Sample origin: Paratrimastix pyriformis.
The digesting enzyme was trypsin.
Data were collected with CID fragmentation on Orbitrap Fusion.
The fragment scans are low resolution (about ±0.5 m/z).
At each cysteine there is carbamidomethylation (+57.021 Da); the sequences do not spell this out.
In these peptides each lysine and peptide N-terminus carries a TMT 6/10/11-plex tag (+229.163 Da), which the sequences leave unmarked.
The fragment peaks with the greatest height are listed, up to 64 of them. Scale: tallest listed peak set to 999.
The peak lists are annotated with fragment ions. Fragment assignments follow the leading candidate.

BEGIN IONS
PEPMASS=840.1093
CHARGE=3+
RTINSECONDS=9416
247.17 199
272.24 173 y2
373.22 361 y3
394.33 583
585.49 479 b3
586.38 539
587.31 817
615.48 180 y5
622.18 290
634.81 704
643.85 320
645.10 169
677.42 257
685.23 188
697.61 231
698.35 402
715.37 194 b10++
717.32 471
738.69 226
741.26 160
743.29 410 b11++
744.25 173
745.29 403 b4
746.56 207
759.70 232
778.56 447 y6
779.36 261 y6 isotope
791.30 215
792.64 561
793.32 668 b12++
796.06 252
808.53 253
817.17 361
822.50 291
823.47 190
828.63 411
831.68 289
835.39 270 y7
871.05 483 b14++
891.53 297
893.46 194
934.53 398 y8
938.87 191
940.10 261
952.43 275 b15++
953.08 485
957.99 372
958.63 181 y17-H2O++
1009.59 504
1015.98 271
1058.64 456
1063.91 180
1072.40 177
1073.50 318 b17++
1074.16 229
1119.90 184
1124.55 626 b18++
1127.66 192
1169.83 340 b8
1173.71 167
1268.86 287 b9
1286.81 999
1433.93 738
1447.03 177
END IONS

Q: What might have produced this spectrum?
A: ILECPPMVVCGVVGYIETPR, high

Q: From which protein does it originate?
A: 60S ribosomal protein L3 (PAPYR_9099, A0ABQ8UBZ4), residues 76 to 95.

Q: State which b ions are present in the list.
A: b3, b4, b8, b9, b10, b11, b12, b14, b15, b17 and b18.

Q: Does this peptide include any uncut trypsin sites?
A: It has none.

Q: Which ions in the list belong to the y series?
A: y2, y3, y5, y6, y7 and y8.